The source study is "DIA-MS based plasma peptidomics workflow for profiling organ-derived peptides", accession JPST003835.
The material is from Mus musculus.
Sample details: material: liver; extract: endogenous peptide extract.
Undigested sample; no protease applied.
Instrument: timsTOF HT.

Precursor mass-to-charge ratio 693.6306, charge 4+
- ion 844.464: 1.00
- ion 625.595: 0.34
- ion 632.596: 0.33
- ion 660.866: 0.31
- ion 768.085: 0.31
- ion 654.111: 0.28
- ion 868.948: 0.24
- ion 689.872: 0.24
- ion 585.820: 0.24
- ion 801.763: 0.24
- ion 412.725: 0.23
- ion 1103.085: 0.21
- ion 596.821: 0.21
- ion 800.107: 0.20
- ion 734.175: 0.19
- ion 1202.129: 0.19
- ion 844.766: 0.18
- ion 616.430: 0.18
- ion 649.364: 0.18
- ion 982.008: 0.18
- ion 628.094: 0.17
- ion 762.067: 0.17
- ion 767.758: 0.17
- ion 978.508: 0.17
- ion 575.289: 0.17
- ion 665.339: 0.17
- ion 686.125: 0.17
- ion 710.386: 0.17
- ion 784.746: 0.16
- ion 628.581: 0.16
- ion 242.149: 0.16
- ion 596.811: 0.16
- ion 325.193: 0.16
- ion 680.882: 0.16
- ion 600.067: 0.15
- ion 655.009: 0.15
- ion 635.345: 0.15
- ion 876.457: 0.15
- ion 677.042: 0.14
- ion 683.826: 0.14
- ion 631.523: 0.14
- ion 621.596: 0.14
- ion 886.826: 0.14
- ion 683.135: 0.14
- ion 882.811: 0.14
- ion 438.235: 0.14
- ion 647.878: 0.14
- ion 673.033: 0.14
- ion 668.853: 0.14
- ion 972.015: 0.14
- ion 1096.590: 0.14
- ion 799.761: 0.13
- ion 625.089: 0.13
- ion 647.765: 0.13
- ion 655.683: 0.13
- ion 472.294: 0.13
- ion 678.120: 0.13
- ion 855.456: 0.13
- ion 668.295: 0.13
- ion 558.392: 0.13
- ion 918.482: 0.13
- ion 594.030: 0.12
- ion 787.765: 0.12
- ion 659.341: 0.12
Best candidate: IQKTPQIQVYSRHPPENGKPNILN (fairly confident, 90%)
Molecular formula: C123H199N37O36 | Calculated monoisotopic mass: 2770.4878 Da | Precursor mass error: +2.0 ppm | Cleavages seen: 5 of 23 | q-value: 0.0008 | Protein: Beta-2-microglobulin (B2m, P01887) | Location: 21-44 | Species: Mus musculus | Observed mass: 2770.493 Da | Order not shown by the fragments: I1-Q2, K3-I7, Q8-R12, P14-N17, G18-N24
Matched peaks:
242.149	b2
596.821	y11++
635.345	b11-NH3++
655.009	y17+++
665.339	y12++
673.033	b17+++
982.008	y17++